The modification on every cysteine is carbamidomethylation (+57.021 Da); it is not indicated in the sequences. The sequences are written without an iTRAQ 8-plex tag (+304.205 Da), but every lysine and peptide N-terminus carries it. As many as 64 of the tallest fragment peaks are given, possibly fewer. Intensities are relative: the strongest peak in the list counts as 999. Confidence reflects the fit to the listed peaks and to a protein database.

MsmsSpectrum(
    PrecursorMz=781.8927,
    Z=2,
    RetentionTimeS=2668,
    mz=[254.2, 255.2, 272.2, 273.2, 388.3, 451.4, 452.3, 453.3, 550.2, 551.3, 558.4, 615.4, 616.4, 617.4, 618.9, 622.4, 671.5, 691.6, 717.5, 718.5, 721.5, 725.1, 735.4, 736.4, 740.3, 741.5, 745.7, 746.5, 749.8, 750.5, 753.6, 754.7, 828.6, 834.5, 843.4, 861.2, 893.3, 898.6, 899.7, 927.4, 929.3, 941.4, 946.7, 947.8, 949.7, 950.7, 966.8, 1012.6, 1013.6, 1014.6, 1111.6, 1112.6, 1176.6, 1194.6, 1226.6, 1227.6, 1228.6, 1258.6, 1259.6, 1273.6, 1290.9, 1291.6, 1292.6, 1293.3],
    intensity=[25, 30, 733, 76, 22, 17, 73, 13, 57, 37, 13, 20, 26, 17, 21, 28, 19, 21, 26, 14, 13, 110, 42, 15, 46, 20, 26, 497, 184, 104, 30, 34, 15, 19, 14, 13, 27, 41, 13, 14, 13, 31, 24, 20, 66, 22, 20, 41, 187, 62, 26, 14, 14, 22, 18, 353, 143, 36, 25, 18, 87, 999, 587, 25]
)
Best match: M(+15.99)VALYDYDPR
Confidence: confident
Alternatives: none close
Monoisotopic mass: 1561.7753 Da
Precursor error: -2.9 ppm
Share of listed intensity explained: 58%
Bonds covered: 8 of 9
Order not fixed by the main ion series: P9-R10
Peak assignments: 1291.6 = b8; 272.2 = y2; 1292.6 = b8+i; 1013.6 = b6; 452.3 = b1; 1014.6 = b6+i; 550.2 = y4; 735.4 = b4; 898.6 = b5; 1012.6 = y8; 551.3 = b2; 941.4 = y7; 255.2 = y2-NH3; 622.4 = b3; 717.5 = b4-H2O; 1111.6 = y9; 254.2 = y2-H2O; 1273.6 = b8-H2O; 736.4 = b4+i; 1112.6 = y9+i; 1176.6 = b7; 718.5 = b4-H2O+i; 453.3 = b1+i; 899.7 = b5+i

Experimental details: Organism of origin: Rattus rattus. Recorded for this sample: material: INS-1E insulinoma cells; strain: INS-1E. Peptides were generated by digestion with trypsin. Data were collected with CID fragmentation on LTQ Orbitrap Velos. Fragment tolerance: 0.5 m/z.